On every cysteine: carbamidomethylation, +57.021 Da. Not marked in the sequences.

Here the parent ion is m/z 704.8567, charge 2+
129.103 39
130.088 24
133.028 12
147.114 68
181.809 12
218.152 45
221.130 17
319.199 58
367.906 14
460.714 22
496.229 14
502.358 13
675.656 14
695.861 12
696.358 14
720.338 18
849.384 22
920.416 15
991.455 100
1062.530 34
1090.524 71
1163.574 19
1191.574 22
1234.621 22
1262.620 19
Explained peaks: y1-18 at 129.103; y1-17 at 130.088; y1 at 147.114; y2 at 218.152; a2 at 221.130; y3 at 319.199; b8(2+) at 460.714; b9(2+) at 496.229; p-18(2+) at 695.861; p-17(2+) at 696.358; b6 at 720.338; b7 at 849.384; b8 at 920.416; b9 at 991.455; a10 at 1062.530; b10 at 1090.524; a11 at 1163.574; b11 at 1191.574; a12 at 1234.621; b12 at 1262.620
Sequences that fit:
* TFAREDEAAVTAK (99%)
PTMs: none
Molecular formula: C60H97N17O22
Mass error: -0.4 ppm
Explained intensity: 91%
Bond coverage: 7 of 12
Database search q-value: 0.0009
Source protein: Ribosomal protein L19 (LOC113496638, A0A7E5VTX2)
Residues: 187-199
Taxon: Trichoplusia ni
Precursor neutral mass: 1407.699 Da
Termini: one end was not made by the enzyme

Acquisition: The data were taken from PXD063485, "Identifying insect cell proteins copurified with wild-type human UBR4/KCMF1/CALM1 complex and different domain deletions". Biological source: Trichoplusia ni. Conditions of this sample: strain: High Five cells; material: purified recombinant human UBR4/KCMF1/CALM1 complex with copurified insect proteins; extract: HisTrap affinity and size-exclusion purification. The digesting enzyme was trypsin. The instrument was Orbitrap Exploris 480, and the fragmentation method was HCD.